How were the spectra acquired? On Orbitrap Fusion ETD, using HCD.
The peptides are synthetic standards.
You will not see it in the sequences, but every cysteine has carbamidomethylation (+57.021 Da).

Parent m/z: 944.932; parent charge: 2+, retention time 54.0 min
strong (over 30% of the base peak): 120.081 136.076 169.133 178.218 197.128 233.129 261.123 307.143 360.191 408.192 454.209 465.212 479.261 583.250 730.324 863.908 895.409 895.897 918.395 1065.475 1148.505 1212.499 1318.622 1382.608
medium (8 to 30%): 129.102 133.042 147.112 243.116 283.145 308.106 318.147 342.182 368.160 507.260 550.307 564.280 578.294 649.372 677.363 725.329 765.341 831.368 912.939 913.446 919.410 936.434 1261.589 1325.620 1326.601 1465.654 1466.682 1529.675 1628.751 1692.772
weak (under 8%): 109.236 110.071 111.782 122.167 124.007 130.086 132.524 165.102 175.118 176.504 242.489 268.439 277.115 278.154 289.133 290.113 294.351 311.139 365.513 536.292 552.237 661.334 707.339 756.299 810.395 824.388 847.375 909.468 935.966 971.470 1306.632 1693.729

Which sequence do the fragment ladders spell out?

For precursor m/z 944.932 and charge 2+: neutral mass 1887.849 Da.

y ions read from the C-terminal end; the starting point is water plus a proton (19.018):
y1 147.112: +128.094 = K
y2 307.143: +160.031 = C(+57.02)
y3 454.209: +147.066 = F
y4 583.250: +129.041 = E
y5 730.324: +147.074 = F
y6 831.368: +101.044 = T
y7 918.395: +87.027 = S
y8 1065.475: +147.080 = F
y9 1212.499: +147.024 = M(+15.99)
y11 1382.608: +170.109 = a gap that may be A + V, or G + L/I (this step gives no order)
y12 1529.675: +147.067 = F
Between the last y ion and the whole peptide (MH+): 359.18 = a gap, left open

b series, read from the N-terminus, starting from a proton (1.007):
b2 197.128: +196.121 = a gap that may be P + V (this step gives no order)
b3 360.191: +163.063 = Y
b4 507.260: +147.069 = F
b5 564.280: +57.020 = G
b6 677.363: +113.083 = L/I
b7 824.388: +147.025 = M(+15.99)
b8 971.470: +147.082 = F
b(n) 1306.632: +335.162 = a gap, left open

Together the steps give [196.121 Da]YFGLM(ox)FSTFEFCK, with each open stretch written as its mass. Read L as L or I.

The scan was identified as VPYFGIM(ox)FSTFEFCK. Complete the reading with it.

196.121 Da is VP, whose residues add up to 196.121.
Calculated mass 1887.858 Da; observed 1887.849 Da.

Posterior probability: 0.99
Labelled peaks: imm(F) (120.081) | y1-H2O (129.102) | y1-NH3 (130.086) | imm(C(cam)) (133.042) | imm(Y) (136.076) | y1 (147.112) | a2 (169.133) | b2 (197.128) | internal-PY-CO (233.129) | internal-PY (261.123) | internal-FE (277.115) | internal-YF-CO (283.145) | y2-H2O (289.133) | y2-NH3 (290.113) | y2 (307.143) | internal-FC (308.106) | internal-YF (311.139) | internal-GIM(ox) (318.147) | b3-H2O (342.182) | b3 (360.191) | internal-YFG (368.160) | internal-PYF (408.192) | y3 (454.209) | internal-PYFG (465.212) | a4 (479.261) | b4 (507.260) | a5 (536.292) | b5 (564.280) | internal-PYFGI (578.294) | y4 (583.250) | a6 (649.372) | b6 (677.363) | internal-PYFGIM(ox) (725.329) | y5 (730.324) | y12++ (765.341) | b7 (824.388) | y6 (831.368) | y14++ (895.409) | y14++ isotope (895.897) | parent-CH4SO++ (912.939) | parent-CH4SO++ isotope (913.446) | y7 (918.395) | y7 isotope (919.410) | parent-NH3++ (936.434) | b8 (971.470) | y8 (1065.475) | y9-CH4SO (1148.505) | y9 (1212.499) | y10-CH4SO (1261.589) | b11 (1306.632) | y11-CH4SO (1318.622) | y11 (1382.608) | y12 (1529.675) | y13-CH4SO (1628.751)